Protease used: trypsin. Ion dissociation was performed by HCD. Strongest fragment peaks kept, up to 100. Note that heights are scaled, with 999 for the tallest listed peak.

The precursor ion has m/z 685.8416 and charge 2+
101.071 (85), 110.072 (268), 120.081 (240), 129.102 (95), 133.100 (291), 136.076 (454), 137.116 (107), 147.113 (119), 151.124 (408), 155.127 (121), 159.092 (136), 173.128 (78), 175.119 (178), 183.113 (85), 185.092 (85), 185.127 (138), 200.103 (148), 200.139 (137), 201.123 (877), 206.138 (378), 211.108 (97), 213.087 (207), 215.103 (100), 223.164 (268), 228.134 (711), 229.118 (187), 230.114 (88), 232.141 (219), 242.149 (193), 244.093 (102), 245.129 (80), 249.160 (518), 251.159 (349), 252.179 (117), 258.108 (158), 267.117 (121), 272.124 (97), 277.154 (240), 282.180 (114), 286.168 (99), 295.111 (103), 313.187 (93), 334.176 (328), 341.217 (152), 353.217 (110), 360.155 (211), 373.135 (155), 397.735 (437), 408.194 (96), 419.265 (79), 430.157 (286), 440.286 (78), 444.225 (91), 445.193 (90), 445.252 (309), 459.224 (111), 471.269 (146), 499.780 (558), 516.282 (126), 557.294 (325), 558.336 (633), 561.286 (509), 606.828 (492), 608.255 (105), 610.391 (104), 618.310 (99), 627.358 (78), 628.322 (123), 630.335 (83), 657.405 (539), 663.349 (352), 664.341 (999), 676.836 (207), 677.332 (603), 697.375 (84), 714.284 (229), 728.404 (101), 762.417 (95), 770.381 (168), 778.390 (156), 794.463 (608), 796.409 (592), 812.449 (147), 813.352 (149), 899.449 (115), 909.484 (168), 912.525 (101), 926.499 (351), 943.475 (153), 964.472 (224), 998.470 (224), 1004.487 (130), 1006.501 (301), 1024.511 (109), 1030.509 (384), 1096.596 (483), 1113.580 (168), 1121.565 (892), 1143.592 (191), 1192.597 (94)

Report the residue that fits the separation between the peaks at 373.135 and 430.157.
That is a gap of 57.022, so it matches glycine (G) (residue mass 57.021).

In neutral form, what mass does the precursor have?
1369.669 Da, obtained as 2 × (m/z − 1.00728).

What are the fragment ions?
175.119 is y1; 232.141 is y2; 445.252 is y4; 558.336 is y5; 657.405 is y6; 794.463 is y7; 397.735 is y7++; 471.269 is y8++; 499.780 is y9++; 1113.580 is y10; 557.294 is y10++; 606.828 is y11++; 258.108 is b2; 373.135 is b3; 430.157 is b4; 714.284 is b6; 813.352 is b7; 230.114 is a2; 676.836 is parent-H2O++; 677.332 is parent-NH3++; 272.124 is internal VDG; 110.072 is H immonium; 120.081 is F immonium

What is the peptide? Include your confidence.
(+43.01)-DVDGFHVINVGR
Chance of being right: 0.99

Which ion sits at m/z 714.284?
That peak, m/z 714.284, is b6: the first 6 residues (DVDGFH), charge 1+.

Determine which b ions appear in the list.
b2, b3, b4, b6 and b7.

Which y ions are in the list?
y1, y2, y4, y5, y6, y7, y8, y9, y10 and y11.